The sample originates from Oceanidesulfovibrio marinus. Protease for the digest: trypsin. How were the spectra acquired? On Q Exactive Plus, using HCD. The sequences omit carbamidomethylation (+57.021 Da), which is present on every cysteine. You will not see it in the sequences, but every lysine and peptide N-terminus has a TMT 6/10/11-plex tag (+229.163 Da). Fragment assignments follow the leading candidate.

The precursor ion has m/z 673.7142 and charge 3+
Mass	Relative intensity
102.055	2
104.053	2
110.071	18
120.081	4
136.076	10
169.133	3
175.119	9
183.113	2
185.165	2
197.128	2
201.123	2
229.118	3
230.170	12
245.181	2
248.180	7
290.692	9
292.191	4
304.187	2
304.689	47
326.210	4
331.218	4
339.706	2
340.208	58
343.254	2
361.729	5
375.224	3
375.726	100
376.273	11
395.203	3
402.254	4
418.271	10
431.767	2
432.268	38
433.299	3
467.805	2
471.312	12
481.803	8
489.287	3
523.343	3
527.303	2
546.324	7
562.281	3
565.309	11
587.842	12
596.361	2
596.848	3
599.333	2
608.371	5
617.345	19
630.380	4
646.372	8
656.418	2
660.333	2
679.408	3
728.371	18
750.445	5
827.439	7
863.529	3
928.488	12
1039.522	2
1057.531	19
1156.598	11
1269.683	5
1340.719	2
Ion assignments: y1 (175.119), y3 (395.203), y5 (565.309), y6 (728.371), y7 (827.439), y8 (928.488), y9 (1057.531), y10 (1156.598), y11 (1269.683), y12 (1340.719), b1 (343.254), b3 (471.312), b4 (608.371), b4²⁺ (304.689), b5 (679.408), b5²⁺ (340.208), b6 (750.445), b6²⁺ (375.726), b7 (863.529), b7²⁺ (432.268), b8²⁺ (481.803), b9²⁺ (546.324), b10²⁺ (596.848), y9-H2O (1039.522), b10-H2O²⁺ (587.842), internal TV-H2O (183.113), internal TV (201.123), internal VE (229.118), E immonium (102.055), H immonium (110.071), Y immonium (136.076), whole tag (230.170)
Top candidate: LGAHAALVETVYGLGYR
How sure: secure
Molecular formula: C90[13C]4H148N23[15N]O25
Precursor error: +2.8 ppm
Order not fixed by the main ion series: G2-A3, G13-L14, G15-Y16